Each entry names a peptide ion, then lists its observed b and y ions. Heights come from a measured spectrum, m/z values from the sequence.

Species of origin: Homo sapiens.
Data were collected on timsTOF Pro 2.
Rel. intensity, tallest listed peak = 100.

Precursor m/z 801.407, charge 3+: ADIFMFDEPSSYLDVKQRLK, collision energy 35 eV
260.20: 12 [y2]
300.16: 68 [b3]
447.22: 32 [b4]
500.32: 42 [y8^2]
544.36: 16 [y4]
578.26: 41 [b5]
581.85: 30 [y9^2]
672.45: 18 [y5]
717.41: 23 [y12^2]
725.33: 9 [b6]
771.52: 13 [y6]
781.93: 29 [y13^2]
839.44: 91 [y14^2]
840.36: 3 [b7]
886.55: 11 [y7]
912.98: 100 [y15^2]
969.40: 21 [b8]
978.50: 99 [y16^2]
999.63: 23 [y8]
1052.03: 46 [y17^2]
1108.57: 24 [y18^2]
1336.76: 12 [y11]

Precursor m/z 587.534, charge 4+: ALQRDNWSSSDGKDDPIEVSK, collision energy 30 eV
234.14: 47 [y2]
313.19: 46 [b3]
333.21: 64 [y3]
462.26: 54 [y4]
486.24: 32 [b8^2]
544.29: 51 [y10^2]
573.27: 58 [b10^2]
575.34: 19 [y5]
645.31: 73 [y12^2]
672.39: 47 [y6]
688.83: 70 [y13^2]
698.36: 100 [b6]
723.34: 34 [b13^2]
732.35: 31 [y14^2]
787.42: 24 [y7]
825.39: 29 [y15^2]
884.44: 37 [b7]
902.45: 37 [y8]
971.47: 33 [b8]
1087.56: 28 [y10]

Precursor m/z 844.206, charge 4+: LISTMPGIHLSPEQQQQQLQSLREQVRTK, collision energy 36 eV
314.21: 100 [b3]
415.26: 60 [b4]
546.30: 40 [b5]
622.86: 81 [y10^2]
624.34: 6 [b12^2]
631.39: 46 [y5]
743.43: 73 [y12^2]
871.49: 48 [y14^2]
880.95: 23 [b16^2]
1112.59: 60 [y18^2]
1212.65: 66 [y20^2]

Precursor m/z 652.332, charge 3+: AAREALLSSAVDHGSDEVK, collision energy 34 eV
246.18: 36 [y2]
306.68: 21 [b6^2]
375.22: 14 [y3]
386.19: 33 [y7^2]
428.23: 17 [b4]
443.70: 13 [y8^2]
450.25: 16 [b9^2]
485.77: 11 [b10^2]
490.25: 15 [y4]
493.23: 23 [y9^2]
499.26: 27 [b5]
528.75: 22 [y10^2]
535.30: 20 [b11^2]
572.27: 46 [y11^2]
577.28: 22 [y5]
612.35: 56 [b6]
615.78: 21 [y12^2]
634.30: 27 [y6]
661.35: 12 [b13^2]
672.33: 22 [y13^2]
689.86: 10 [b14^2]
725.43: 71 [b7]
733.37: 13 [b15^2]
771.36: 29 [y7]
790.89: 52 [b16^2]
812.46: 18 [b8]
828.91: 20 [y16^2]
855.41: 100 [b17^2]
886.39: 65 [y8]
899.49: 12 [b9]
904.94: 35 [b18^2]
906.96: 19 [y17^2]
970.53: 36 [b10]
985.46: 17 [y9]
1056.50: 23 [y10]
1069.60: 15 [b11]
1143.53: 17 [y11]
1184.63: 28 [b12]
1230.56: 10 [y12]
1343.64: 12 [y13]